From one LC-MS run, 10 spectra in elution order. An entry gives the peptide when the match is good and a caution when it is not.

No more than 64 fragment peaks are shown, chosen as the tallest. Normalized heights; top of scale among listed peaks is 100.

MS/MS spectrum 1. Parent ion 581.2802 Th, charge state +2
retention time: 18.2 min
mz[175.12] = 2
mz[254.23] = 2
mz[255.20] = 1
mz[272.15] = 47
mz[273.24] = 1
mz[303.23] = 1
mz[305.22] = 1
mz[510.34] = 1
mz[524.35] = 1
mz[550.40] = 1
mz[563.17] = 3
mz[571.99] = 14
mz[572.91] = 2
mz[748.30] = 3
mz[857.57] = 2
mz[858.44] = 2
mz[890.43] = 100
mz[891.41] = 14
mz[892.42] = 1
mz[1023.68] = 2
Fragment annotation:
175.12 y1 +R
272.15 y2 +P
891.41 y7
890.43 b8
571.99 precursor-H2O^2+
892.42 y7 isotope
Proposed peptides:
1) AAKPDEYDPR (99%)
Stretches of unproven order: A1-K3, P4-D8

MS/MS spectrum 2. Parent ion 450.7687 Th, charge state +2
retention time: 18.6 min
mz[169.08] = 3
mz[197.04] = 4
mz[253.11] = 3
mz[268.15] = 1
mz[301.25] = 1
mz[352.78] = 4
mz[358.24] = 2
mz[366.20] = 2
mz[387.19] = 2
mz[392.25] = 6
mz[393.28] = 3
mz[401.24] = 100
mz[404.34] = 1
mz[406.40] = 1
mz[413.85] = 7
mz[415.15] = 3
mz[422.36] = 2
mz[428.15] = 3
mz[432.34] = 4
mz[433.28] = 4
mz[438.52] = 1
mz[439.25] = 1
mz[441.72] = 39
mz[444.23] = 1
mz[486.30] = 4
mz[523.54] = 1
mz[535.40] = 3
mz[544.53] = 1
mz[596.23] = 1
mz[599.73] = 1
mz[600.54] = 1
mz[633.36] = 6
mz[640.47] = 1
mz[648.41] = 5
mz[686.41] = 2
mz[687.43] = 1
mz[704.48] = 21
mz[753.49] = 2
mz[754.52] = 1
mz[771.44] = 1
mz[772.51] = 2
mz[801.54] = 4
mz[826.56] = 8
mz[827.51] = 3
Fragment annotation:
486.30 y4
633.36 y5 +F
704.48 y6 +A
352.78 y6^2+
801.54 y7 +P
401.24 y7^2+
197.04 b2 +VP
415.15 b4 +AF
169.08 a2
387.19 a4
441.72 precursor-H2O^2+
Proposed peptides:
1) VPAFK[Carbamidomethyl]PGK (75%)

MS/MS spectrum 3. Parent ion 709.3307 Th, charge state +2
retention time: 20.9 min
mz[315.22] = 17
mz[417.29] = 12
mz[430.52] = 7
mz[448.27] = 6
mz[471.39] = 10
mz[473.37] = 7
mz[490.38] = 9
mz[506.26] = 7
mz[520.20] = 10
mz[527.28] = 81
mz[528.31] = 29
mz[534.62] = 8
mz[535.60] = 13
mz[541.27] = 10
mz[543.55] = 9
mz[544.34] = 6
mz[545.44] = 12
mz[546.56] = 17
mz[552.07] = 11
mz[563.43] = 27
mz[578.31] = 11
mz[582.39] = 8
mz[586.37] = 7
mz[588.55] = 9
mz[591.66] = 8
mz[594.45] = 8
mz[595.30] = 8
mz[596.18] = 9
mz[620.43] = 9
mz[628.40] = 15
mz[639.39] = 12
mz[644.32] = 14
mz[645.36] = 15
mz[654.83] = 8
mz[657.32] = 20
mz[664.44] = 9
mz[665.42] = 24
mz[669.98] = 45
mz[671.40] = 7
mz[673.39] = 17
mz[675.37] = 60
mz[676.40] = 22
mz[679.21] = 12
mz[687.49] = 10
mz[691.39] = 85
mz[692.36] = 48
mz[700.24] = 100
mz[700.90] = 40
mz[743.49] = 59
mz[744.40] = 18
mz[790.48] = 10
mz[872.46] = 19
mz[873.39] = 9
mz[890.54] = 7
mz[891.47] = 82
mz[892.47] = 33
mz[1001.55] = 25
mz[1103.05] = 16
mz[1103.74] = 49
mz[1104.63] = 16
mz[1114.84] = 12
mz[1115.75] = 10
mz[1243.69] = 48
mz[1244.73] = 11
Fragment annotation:
417.29 y3 +IER
546.56 y4 +E
675.37 y5 +E
790.48 y6 +N[Deamidated]
891.47 y7 +T
1103.74 y9 +PD
315.22 b3 +GTR
527.28 b5 +PD
628.40 b6 +T
743.49 b7 +N[Deamidated]
872.46 b8 +E
1001.55 b9 +E
1243.69 b11 +IE
657.32 y5-H2O
700.24 precursor-H2O^2+
528.31 b5 isotope
676.40 y5 isotope
744.40 b7 isotope
873.39 b8 isotope
892.47 y7 isotope
1104.63 y9 isotope
1244.73 b11 isotope
Proposed peptides:
1) GTRPDTN[Deamidated]EEIER (99%)
Stretches of unproven order: G1-R3, P4-D5, I10-E11

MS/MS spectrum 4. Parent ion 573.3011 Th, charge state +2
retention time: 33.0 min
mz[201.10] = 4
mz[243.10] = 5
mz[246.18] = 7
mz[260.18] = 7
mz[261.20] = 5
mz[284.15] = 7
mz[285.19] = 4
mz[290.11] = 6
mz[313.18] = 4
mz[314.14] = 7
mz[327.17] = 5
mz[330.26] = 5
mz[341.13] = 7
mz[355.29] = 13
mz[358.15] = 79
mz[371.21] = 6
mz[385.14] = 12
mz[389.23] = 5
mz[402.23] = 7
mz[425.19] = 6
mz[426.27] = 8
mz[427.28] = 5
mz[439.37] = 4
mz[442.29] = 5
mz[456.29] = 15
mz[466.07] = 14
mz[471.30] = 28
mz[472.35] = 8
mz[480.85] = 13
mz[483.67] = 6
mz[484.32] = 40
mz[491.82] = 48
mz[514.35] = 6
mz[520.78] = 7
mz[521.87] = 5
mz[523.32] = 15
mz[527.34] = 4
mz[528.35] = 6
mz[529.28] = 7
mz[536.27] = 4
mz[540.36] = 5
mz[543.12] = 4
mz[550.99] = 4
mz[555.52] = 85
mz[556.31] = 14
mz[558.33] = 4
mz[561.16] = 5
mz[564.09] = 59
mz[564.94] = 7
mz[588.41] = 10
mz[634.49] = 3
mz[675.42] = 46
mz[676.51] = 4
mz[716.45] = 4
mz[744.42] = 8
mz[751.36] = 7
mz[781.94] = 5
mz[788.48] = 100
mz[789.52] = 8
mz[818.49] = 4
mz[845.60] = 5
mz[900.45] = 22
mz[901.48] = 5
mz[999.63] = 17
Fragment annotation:
246.18 y2 +VK
402.23 y4 +GV
588.41 y6 +GE
675.42 y7 +S
788.48 y8 +L
491.82 y9^2+ +H[Carbamidomethyl]
358.15 b2 +YH[Carbamidomethyl]
471.30 b3 +L
558.33 b4 +S
744.42 b6 +GE
900.45 b8 +GV
999.63 b9 +V
514.35 y5-NH3
540.36 b4-H2O
330.26 a2
564.09 precursor-H2O^2+
472.35 b3 isotope
676.51 y7 isotope
789.52 y8 isotope
901.48 b8 isotope
Proposed peptides:
1) YH[Carbamidomethyl]LSGEGVVK (70%)
2) [Carbamidomethyl]-YHLSGEGVVK (5%)
Too few site-determining ions to place the modification firmly.

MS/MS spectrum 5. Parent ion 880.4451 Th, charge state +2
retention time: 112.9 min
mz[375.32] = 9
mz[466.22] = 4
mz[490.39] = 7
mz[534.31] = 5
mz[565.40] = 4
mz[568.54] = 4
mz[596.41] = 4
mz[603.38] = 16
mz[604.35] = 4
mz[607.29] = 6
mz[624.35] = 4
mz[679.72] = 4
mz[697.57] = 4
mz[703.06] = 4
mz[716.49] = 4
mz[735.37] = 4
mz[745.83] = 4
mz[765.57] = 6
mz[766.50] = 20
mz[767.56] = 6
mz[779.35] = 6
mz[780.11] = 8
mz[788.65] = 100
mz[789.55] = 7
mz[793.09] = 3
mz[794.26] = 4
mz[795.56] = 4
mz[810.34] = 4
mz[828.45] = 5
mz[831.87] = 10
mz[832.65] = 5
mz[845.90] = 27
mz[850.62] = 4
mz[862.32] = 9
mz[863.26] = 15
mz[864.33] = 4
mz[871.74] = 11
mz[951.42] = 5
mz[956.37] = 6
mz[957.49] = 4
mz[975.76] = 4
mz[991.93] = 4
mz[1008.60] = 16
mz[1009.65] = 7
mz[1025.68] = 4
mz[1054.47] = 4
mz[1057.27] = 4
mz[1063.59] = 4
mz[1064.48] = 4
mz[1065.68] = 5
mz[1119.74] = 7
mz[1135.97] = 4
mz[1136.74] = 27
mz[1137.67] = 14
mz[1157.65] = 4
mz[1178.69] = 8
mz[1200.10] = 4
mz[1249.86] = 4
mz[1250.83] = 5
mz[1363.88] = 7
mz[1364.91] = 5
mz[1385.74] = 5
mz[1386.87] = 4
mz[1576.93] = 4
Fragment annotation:
375.32 y3 +SLR
490.39 y4 +D
603.38 y5 +L
766.50 y6 +Y
1008.60 y8 +EL
1136.74 y9 +Q
1249.86 y10 +I
1363.88 y11 +N
788.65 y13^2+ +PD
831.87 y14^2+ +S
624.35 b6
1157.65 b10
1385.74 b12 +LD
1119.74 y9-NH3
607.29 b6-NH3
735.37 b7-NH3
596.41 a6
871.74 precursor-H2O^2+
604.35 y5 isotope
767.56 y6 isotope
1009.65 y8 isotope
1137.67 y9 isotope
1364.91 y11 isotope
1386.87 b12 isotope
Proposed peptides:
1) PSPDNIQELYLDSLR (99%)
Stretches of unproven order: P3-D4, E8-L9, S13-R15

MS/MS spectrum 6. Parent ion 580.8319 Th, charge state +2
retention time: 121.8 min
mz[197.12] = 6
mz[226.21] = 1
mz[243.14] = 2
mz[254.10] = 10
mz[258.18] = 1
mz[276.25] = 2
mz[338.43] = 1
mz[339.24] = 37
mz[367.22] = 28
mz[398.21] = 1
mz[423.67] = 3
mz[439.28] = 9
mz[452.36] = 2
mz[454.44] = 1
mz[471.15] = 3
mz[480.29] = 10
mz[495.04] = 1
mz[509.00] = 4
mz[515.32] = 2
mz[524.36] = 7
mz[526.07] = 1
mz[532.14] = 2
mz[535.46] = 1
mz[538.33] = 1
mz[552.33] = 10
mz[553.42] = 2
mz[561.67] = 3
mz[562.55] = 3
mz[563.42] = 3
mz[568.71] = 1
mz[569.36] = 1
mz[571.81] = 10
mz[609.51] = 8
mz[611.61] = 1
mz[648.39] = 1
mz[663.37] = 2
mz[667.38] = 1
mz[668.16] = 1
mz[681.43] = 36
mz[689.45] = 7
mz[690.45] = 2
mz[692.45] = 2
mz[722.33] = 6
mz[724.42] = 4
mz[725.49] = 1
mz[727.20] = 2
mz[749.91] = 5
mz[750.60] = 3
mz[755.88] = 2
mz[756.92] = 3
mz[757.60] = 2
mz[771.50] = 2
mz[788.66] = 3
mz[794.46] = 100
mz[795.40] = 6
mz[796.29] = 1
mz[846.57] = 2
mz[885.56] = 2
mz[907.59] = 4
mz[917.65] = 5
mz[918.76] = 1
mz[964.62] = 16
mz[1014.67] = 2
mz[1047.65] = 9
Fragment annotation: none
Proposed peptides: unidentified

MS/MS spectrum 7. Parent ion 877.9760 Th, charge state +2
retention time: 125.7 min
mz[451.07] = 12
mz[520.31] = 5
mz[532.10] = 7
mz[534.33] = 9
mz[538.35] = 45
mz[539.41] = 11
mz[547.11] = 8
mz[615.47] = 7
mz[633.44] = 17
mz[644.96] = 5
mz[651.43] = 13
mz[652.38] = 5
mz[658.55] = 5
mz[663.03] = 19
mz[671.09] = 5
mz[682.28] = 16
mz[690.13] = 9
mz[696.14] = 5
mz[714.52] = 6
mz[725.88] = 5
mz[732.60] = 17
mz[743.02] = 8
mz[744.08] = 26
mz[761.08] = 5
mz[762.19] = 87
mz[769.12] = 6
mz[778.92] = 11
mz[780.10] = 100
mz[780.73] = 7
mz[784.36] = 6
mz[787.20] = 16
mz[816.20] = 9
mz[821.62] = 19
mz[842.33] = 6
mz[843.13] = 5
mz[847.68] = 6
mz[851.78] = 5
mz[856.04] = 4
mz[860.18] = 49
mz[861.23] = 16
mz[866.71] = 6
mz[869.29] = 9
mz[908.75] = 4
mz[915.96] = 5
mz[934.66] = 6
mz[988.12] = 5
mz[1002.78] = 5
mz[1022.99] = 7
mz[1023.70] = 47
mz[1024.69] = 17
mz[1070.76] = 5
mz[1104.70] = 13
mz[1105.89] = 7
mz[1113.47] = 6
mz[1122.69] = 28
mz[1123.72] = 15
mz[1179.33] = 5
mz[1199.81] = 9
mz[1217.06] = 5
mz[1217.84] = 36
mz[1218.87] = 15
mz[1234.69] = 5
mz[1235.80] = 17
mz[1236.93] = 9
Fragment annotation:
538.35 y4
651.43 y5 +L
821.62 y7 +GL
1023.70 y9 +N[Deamidated]S
1122.69 y10 +V
1235.80 y11 +L
778.92 y14^2+ +TGY
633.44 b6
732.60 b7 +V
847.68 b8 +N[Deamidated]
934.66 b9 +S
1104.70 b11 +GL
1217.84 b12 +L
615.47 b6-H2O
714.52 b7-H2O
1199.81 b12-H2O
869.29 precursor-H2O^2+
539.41 y4 isotope
652.38 y5 isotope
1024.69 y9 isotope
1105.89 b11 isotope
1123.72 y10 isotope
1218.87 b12 isotope
1236.93 y11 isotope
Proposed peptides:
1) VVTGYLVN[Deamidated]SGLLPYMK (99%)
Stretches of unproven order: T3-Y5, G10-L11, P13-K16

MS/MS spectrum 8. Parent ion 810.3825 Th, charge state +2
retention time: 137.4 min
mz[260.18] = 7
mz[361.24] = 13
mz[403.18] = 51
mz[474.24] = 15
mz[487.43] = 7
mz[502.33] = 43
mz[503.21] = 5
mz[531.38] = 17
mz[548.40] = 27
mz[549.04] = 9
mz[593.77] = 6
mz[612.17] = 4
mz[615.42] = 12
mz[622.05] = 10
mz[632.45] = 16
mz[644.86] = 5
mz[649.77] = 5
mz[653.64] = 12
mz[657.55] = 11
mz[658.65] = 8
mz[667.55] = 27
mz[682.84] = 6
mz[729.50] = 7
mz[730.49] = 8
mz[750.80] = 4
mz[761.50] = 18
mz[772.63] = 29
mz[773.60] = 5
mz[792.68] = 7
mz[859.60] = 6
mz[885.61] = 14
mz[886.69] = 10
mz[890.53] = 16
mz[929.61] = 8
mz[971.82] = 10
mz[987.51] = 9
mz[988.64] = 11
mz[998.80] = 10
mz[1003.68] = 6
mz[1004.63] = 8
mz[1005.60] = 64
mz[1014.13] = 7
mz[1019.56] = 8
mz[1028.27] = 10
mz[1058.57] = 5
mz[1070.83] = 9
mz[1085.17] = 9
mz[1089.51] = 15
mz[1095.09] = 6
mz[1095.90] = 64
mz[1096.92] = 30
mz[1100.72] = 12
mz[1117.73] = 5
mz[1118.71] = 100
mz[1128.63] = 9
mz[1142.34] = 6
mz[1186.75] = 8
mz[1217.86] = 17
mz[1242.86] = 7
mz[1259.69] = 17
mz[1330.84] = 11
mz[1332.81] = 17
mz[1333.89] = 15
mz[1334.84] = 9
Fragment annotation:
361.24 y3 +ADR
531.38 y5 +GL
632.45 y6 +T
761.50 y7 +E
890.53 y8 +E
1005.60 y9 +D
1118.71 y10 +L
1332.81 y12 +DV
403.18 b3 +[Delta:H(2)C(2)]-NFD
502.33 b4 +V
615.42 b5 +L
730.49 b6 +D
859.60 b7 +E
1089.51 b9 +ET
1259.69 b11 +GL
1330.84 b12 +A
987.51 y9-H2O
1100.72 y10-H2O
1128.63 b10-H2O
260.18 a2
474.24 y4 or a4
503.21 b4 isotope
1333.89 y12 isotope
Proposed peptides:
1) [Delta:H(2)C(2)]-NFDVLDEETGLADR (90%)
Stretches of unproven order: N1-F2, G10-L11, D13-R14

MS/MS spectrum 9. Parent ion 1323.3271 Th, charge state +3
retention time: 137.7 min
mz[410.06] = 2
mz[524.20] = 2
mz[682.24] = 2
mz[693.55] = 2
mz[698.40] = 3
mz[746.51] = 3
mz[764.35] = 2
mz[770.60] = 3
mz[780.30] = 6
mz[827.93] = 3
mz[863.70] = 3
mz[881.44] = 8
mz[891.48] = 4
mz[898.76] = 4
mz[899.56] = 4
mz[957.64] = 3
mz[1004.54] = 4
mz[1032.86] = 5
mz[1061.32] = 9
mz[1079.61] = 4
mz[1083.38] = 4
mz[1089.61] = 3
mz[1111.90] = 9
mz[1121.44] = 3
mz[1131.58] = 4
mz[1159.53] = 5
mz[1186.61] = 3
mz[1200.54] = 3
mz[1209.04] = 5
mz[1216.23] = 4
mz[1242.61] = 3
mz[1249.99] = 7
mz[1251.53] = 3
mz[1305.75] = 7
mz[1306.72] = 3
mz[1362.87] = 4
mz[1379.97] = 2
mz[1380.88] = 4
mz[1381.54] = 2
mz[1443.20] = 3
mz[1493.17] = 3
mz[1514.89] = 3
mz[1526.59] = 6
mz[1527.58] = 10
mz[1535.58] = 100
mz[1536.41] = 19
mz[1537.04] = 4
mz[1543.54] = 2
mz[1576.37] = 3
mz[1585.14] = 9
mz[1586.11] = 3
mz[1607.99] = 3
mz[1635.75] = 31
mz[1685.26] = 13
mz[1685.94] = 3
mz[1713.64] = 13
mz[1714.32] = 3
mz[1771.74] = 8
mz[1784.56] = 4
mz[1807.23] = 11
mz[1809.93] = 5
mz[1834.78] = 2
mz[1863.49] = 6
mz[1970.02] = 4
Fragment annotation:
693.55 y7
891.48 y9 +VV
1004.54 y10 +L
1607.99 y15
1061.32 y21^2+
1111.90 y22^2+ +T
1535.58 y29^2+
1585.14 y30^2+ +V
1635.75 y31^2+ +T
1685.26 y32^2+ +V
1713.64 y33^2+ +G
1771.74 y34^2+ +D
1807.23 y35^2+ +A
1863.49 y36^2+ +I
698.40 b7
1242.61 b12
1527.58 y29-NH3^2+
524.20 b5-H2O
881.44 b9-NH3
Proposed peptides:
1) QNIADGVTVPSC[Carbamidomethyl]INYITGPSN[Deamidated]SADIEMDLVVGVHGPVK (55%)
2) QNIADGVTVPSC[Carbamidomethyl]INYITGPSNSADIEMDLVVGVHGPVK selected as M+1 (20%)
3) QNIADGVTVPSC[Carbamidomethyl]IN[Deamidated]YITGPSNSADIEMDLVVGVHGPVK (10%)
Either deamidation, or the instrument picked a heavier isotope.

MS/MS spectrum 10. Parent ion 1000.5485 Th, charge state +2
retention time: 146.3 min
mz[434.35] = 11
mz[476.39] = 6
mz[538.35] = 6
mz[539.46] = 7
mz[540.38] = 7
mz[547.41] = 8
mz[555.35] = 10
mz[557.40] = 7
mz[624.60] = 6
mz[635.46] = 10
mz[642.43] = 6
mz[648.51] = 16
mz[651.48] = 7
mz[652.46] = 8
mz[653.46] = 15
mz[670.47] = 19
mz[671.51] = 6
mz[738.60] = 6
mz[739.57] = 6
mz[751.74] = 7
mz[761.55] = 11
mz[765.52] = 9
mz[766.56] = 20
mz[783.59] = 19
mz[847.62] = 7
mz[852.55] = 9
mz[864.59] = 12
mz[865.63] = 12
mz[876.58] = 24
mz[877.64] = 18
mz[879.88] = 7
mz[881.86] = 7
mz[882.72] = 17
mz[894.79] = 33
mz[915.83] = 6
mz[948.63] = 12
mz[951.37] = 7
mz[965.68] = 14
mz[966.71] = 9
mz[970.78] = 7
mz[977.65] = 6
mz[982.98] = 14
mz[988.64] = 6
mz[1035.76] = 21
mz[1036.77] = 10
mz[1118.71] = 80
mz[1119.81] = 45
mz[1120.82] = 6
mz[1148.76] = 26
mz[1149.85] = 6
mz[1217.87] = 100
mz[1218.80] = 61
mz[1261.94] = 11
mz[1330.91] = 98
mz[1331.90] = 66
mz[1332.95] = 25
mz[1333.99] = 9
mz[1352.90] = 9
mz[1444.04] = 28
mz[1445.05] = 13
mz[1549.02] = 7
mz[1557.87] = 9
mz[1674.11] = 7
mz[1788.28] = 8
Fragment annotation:
434.35 y4
547.41 y5 +L
648.51 y6 +T
761.55 y7 +L
876.58 y8 +D
1118.71 y10 +LE
1217.87 y11 +V
1330.91 y12 +I
1444.04 y13 +I
894.79 y16^2+ +DN[Deamidated]N
951.37 y17^2+ +I
557.40 b5
670.47 b6 +I
783.59 b7 +I
882.72 b8 +V
1352.90 b12
988.64 y9-NH3
539.46 b5-H2O
540.38 b5-NH3
652.46 b6-H2O
653.46 b6-NH3
765.52 b7-H2O
766.56 b7-NH3
864.59 b8-H2O
865.63 b8-NH3
977.65 b9-H2O
1549.02 b14-H2O
642.43 a6
671.51 b6 isotope
1119.81 y10 isotope
1218.80 y11 isotope
1331.90 y12 isotope
1445.05 y13 isotope
Proposed peptides:
1) VIDN[Deamidated]NIIVLEDLTLDTAK (80%)
2) VIDNN[Deamidated]IIVLEDLTLDTAK (15%)
Too few site-determining ions to place the modification firmly.

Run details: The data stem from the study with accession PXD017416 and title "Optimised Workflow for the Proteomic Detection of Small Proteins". Biological source: Bacillus subtilis subsp. subtilis str. 168. Experimental condition: strain: 168 trp+; material: cells; extract: trypsin digest; method: LTQ Orbitrap Elite, CID. Digestion protease: trypsin. The technique used to fragment the peptides was CID. Fragments were measured at unit resolution, so match them within 0.5 m/z.